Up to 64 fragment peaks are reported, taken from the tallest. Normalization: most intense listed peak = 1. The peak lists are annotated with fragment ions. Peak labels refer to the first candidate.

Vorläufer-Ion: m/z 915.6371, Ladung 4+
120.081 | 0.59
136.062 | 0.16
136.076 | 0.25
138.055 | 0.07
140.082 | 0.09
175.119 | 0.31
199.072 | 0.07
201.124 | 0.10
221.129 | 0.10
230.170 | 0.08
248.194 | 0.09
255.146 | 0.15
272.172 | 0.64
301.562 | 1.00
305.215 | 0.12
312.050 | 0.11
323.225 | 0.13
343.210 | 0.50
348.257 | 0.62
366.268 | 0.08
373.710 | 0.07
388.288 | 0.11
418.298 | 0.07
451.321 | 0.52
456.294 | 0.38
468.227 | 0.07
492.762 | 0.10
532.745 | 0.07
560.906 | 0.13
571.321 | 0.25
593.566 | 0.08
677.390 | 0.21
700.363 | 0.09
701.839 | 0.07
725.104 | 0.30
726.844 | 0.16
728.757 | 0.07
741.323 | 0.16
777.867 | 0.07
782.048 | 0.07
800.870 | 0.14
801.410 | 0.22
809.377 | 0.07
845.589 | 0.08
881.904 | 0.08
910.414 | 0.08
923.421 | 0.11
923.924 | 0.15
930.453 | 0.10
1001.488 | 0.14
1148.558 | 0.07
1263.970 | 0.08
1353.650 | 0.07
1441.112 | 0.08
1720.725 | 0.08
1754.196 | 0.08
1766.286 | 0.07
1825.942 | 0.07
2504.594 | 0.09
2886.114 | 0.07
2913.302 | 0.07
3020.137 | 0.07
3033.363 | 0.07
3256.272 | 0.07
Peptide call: none found
Measured neutral mass: 3658.519 Da

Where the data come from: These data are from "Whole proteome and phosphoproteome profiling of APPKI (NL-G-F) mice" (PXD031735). Sample species: Mus musculus. Proteolysis was carried out with trypsin. How were the spectra acquired? On Q Exactive HF, using HCD.